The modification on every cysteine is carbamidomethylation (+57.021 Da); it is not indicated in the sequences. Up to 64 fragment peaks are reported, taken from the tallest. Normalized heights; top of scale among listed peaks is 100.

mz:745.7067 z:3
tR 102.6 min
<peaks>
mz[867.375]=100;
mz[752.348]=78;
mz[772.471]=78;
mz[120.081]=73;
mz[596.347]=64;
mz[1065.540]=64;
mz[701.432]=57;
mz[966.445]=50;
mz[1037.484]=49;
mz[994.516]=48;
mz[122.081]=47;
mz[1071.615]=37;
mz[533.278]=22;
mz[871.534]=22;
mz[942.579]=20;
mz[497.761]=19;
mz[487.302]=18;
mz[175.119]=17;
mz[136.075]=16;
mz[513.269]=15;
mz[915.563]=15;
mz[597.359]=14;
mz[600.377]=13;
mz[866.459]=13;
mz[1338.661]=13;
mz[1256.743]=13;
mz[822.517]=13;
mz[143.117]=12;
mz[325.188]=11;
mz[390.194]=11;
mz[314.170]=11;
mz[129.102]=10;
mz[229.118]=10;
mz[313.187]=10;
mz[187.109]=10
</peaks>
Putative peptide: DAINVVLTASDVAVDGFCVNR 0.90
Modifications: only the fixed ones
Intensity explained: 37%
Bonds covered: 6 of 20
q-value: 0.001
Neutral mass: 2234.098 Da
Order taken from the database: D1-V5, V6-V12, G16-N20
Interpreted peaks: 175.119 [y1], 752.348 [y6], 867.375 [y7], 966.445 [y8], 1037.484 [y9], 513.269 [b5], 313.187 [int NVV], 120.081 [immonium F]
Probable co-eluting peptide: SMVGHLLGAAGAVEAVATIQAIR, 3+, precursor 745.75. Ions: 487.302 [y4], 701.432 [y6], 772.471 [y7], 866.459 [b9], 871.534 [y8], 942.579 [y9], 994.516 [b11], 1071.615 [y10]

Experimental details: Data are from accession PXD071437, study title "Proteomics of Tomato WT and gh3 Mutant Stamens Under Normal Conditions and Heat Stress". The biological source of the sample is Solanum lycopersicum. Experimental condition: strain: Micro-Tom; material: stamens from 10 mm floral buds. Enzyme used for proteolysis: trypsin. The measurements were made on Q Exactive.